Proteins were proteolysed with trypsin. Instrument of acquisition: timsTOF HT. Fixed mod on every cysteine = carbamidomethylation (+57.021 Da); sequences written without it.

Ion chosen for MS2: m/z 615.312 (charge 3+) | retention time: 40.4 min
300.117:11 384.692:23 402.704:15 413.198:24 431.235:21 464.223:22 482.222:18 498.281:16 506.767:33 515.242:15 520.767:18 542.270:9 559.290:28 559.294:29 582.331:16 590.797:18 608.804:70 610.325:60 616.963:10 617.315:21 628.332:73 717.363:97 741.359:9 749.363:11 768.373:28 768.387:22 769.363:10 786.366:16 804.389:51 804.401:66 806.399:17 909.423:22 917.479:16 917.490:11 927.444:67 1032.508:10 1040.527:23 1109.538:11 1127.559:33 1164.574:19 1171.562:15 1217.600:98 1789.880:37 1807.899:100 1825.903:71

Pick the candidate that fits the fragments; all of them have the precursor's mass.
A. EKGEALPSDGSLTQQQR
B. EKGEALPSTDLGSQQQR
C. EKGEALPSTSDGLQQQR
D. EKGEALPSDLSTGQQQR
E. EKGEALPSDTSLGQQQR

Pick D, EKGEALPSDLSTGQQQR. Ion matches (b and y): 9 for A, 6 for B, 6 for C, 15 for D and 9 for E.

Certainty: firm
Peak identities:
431.235 y3+ +QQR
559.294 y4+ +Q
717.363 y6+ +TG
804.401 y7+ +S
402.704 y7++
917.479 y8+ +L
1032.508 y9+ +D
608.804 y11++ +PS
515.242 b5+
628.332 b6+ +L
927.444 b9+ +PSD
464.223 b9++
1040.527 b10+ +L
520.767 b10++
1127.559 b11+ +S
542.270 y4-NH3+
610.325 b6-H2O+
909.423 b9-H2O+
1109.538 b11-H2O+
300.117 int. PSD